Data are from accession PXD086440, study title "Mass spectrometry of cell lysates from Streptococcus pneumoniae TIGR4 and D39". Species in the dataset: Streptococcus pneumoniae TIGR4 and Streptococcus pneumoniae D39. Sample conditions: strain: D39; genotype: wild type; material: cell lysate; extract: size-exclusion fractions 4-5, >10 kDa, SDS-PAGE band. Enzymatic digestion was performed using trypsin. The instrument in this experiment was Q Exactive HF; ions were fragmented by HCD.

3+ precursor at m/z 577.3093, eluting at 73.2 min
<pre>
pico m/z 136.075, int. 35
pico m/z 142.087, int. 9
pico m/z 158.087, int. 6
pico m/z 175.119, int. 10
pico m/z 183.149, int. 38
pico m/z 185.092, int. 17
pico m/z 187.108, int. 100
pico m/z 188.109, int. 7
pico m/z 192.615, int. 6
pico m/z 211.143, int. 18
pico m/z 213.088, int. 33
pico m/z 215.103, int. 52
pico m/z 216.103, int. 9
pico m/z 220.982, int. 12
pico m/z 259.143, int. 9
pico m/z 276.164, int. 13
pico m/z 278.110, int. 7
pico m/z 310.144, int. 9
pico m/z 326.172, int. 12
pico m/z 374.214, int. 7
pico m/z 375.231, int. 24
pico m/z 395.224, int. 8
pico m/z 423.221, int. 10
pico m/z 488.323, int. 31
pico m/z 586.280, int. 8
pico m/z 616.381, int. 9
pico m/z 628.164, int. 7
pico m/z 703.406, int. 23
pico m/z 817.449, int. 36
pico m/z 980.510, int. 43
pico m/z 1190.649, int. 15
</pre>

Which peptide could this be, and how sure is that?
DVLPDPLYNSQLVTR
Confidence: 99%
Next best: none

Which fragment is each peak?
| m/z | ion |
|---|---|
| 175.119 | y1 |
| 276.164 | y2 |
| 375.231 | y3 |
| 488.323 | y4 |
| 616.381 | y5 |
| 703.406 | y6 |
| 817.449 | y7 |
| 980.510 | y8 |
| 1190.649 | y10 |
| 215.103 | b2 |
| 259.143 | y2-NH3 |
| 187.108 | a2 |
| 183.149 | int LP-CO |
| 185.092 | int PD-CO |
| 211.143 | int LP |
| 213.088 | int PD |
| 278.110 | int YN |
| 326.172 | int LPD |
| 423.221 | int LPDP |
| 136.075 | imm(Y) |

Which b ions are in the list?
b2.

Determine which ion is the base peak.
m/z 187.108 is labelled a2, which refers to the first 2 residues (DV), charge 1+, minus CO.

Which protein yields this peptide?
Small ribosomal subunit protein uS7 (rpsG, Q04MH8, Streptococcus pneumoniae), residues 11 to 25.

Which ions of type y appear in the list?
y1, y2, y3, y4, y5, y6, y7, y8 and y10.